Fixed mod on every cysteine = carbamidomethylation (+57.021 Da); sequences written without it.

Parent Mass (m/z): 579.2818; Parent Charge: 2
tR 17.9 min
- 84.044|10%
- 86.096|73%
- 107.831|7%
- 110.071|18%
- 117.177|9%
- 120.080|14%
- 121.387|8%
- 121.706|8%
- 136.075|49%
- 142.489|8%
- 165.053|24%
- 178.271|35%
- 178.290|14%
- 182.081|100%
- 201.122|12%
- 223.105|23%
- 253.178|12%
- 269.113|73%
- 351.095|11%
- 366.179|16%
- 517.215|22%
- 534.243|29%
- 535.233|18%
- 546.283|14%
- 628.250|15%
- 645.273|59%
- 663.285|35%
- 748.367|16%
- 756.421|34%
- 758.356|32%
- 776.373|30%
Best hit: EGPNHQLISY (prob. 0.99)
Mods: none; Molecular formula: C51H76N14O17; Mass error: -1.9 ppm; Source protein: Semaphorin-3C (SEMA3C, Q99985); Measured neutral mass: 1156.549 Da; Cleavage: one end was not made by the enzyme; Residues whose order the peaks leave open: E1-H5
Marked peaks: 84.044 [immonium E-H2O]; 86.096 [immonium L/I]; 110.071 [immonium H]; 136.075 [immonium Y]; 182.081 [y1]; 201.122 [internal IS]; 269.113 [y2]; 517.215 [b5-H2O]; 535.233 [b5]; 645.273 [b6-H2O]; 663.285 [b6]; 758.356 [b7-H2O]; 776.373 [b7]

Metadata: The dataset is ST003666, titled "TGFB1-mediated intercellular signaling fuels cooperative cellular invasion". The sample derives from Homo sapiens. Sample details: material: conditioned medium; strain: leader subpopulation. The enzyme used for digestion was trypsin. Measured on Thermo Orbitrap Fusion Lumos Tribrid (HCD).